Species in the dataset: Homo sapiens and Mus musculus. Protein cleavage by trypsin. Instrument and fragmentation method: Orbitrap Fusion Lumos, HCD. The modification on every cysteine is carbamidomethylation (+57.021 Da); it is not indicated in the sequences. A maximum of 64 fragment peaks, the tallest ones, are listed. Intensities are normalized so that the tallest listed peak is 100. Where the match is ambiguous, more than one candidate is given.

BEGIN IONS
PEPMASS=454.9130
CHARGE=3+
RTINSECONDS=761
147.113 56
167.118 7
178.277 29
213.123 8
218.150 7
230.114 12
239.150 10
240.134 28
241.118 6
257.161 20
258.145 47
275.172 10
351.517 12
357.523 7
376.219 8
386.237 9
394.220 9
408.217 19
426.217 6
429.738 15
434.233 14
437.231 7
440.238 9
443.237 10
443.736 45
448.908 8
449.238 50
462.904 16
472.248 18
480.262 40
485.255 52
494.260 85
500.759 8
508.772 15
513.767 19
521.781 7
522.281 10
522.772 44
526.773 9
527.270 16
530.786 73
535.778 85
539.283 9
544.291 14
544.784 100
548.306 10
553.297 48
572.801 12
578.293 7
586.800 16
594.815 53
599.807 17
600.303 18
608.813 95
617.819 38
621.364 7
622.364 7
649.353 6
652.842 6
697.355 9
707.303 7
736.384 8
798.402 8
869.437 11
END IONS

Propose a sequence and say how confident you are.
RRWGASTATTQK
Confidence: 99%

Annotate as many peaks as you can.
b10++ = 544.784, b11++ = 608.813, b10-H2O++ = 535.778, b9++ = 494.260, y1 = 147.113, y11-H2O++ = 594.815, b9-H2O++ = 485.255, precursor-NH3+++ = 449.238, y2-NH3 = 258.145, b8++ = 443.736, y2-H2O = 257.161, b7++ = 408.217, b11-NH3++ = 600.303, b11-H2O++ = 599.807, int. TQ = 230.114, b8-NH3 = 869.437, y2 = 275.172, y5 = 548.306, b4-NH3 = 539.283, b6-NH3 = 697.355, precursor-H2O+++ = 448.908, y7 = 736.384, y3 = 376.219, b7-NH3 = 798.402, y6 = 649.353

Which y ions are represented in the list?
y1, y2, y3, y5, y6 and y7.

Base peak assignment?
It is b10++ at m/z 544.784: the first 10 residues (RRWGASTATT), charge 2+.

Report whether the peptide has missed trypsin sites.
Yes, 2: after R1 and R2.

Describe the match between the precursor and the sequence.
Calculation gives m/z 454.9127, hence an error of +0.6 ppm.